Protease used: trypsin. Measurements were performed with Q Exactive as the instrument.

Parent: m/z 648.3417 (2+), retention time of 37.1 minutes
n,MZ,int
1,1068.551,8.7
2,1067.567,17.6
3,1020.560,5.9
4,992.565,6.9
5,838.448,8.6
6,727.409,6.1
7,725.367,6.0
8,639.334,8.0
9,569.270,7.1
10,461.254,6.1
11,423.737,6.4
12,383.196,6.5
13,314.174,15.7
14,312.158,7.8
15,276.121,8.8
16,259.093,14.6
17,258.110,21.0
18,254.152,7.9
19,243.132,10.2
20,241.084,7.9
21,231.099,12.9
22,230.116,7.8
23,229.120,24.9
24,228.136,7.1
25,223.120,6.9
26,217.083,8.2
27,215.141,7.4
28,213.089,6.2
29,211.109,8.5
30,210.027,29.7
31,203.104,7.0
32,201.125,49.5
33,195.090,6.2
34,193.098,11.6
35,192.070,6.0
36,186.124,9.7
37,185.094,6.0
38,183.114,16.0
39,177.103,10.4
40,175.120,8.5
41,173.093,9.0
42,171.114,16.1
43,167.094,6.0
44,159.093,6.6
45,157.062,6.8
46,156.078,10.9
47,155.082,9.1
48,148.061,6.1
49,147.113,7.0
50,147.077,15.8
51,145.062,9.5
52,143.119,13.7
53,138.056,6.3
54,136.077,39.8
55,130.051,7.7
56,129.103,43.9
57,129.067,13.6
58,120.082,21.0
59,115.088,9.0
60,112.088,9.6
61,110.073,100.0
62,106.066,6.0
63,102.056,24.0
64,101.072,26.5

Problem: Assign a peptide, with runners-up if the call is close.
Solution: EVTQLRHGVQE
Certainty: 0.99
Other candidates: none

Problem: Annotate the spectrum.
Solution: 101.07 is Q immonium, 102.06 is a(1), 110.07 is H immonium, 112.09 is R-NH3 immonium, 130.05 is y(1)-H2O, 148.06 is y(1), 201.13 is a(2), 211.11 is b(2)-H2O, 229.12 is b(2), 258.11 is y(2)-H2O, 259.09 is y(2)-NH3, 276.12 is y(2), 312.16 is b(3)-H2O, 423.74 is b(7)-H2O²⁺, 461.25 is b(8)²⁺, 569.27 is y(5), 639.33 is prec-H2O²⁺, 725.37 is y(6), 727.41 is b(6), 838.45 is y(7), 992.57 is a(9), 1020.56 is b(9), 1067.57 is y(9)

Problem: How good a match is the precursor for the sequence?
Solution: theoretical_mz=648.3388; error=+4.5 ppm.

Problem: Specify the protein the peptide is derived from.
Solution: Keratin, type I cytoskeletal 9 (KRT9, P35527, Homo sapiens), residues 369 to 379.

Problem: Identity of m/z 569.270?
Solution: At m/z 569.270: y(5), corresponding to the last 5 residues (HGVQE), charge 1+.